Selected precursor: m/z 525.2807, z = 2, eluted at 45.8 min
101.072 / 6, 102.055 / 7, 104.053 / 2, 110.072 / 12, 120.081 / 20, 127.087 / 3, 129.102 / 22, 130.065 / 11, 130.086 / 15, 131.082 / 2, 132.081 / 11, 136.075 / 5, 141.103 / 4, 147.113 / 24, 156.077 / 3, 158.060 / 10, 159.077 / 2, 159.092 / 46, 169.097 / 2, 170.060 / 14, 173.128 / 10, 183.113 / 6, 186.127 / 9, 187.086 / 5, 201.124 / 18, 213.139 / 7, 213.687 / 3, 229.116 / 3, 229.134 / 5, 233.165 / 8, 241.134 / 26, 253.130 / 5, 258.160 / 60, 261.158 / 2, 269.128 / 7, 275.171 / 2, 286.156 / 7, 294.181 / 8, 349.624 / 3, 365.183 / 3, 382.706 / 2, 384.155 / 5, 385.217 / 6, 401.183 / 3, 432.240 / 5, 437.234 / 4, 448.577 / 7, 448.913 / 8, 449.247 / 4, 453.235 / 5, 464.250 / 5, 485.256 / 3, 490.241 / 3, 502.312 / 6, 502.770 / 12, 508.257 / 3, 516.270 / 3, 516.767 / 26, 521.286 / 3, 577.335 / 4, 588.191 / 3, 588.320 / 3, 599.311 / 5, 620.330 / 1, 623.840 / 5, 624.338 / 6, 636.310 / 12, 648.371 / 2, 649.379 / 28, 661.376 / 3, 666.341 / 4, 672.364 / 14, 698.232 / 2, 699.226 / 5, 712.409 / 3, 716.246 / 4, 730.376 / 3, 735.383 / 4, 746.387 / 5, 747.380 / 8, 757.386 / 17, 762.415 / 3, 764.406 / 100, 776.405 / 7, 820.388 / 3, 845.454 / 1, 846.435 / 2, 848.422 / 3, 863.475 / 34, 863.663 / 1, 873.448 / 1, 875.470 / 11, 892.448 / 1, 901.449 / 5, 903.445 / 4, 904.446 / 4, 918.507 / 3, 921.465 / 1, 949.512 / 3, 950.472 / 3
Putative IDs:
#1 WVDFARGAK (99%)
Modifications: none
Bonds covered: 6 of 8
Precursor neutral mass: 1048.547 Da
Order taken from the database: A5-R6, G7-A8
Assignments: 120.081 is F immonium, 129.102 is y1-H2O, 130.086 is y1-NH3, 147.113 is y1, 159.092 is W immonium, 201.124 is y2-NH3, 258.160 is a2, 275.171 is y3, 286.156 is b2, 382.706 is y7^2+, 401.183 is b3, 432.240 is y8^2+, 490.241 is internal-DFAR, 502.312 is y5, 516.270 is precursor-H2O^2+, 516.767 is precursor-NH3^2+, 649.379 is y6, 747.380 is y7-NH3, 757.386 is b6-H2O, 764.406 is y7, 863.475 is y8, 903.445 is b8, 904.446 is b8 iso1

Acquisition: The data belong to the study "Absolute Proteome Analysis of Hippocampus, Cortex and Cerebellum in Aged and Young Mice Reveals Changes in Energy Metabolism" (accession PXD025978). The sample derives from Mus musculus. Recorded for this sample: strain: C57BL/10J; extract: SDS lysate, MED FASP LysC and trypsin digest. Protein cleavage by trypsin. The measurements used Q Exactive HF as the mass spectrometer and HCD for fragmentation.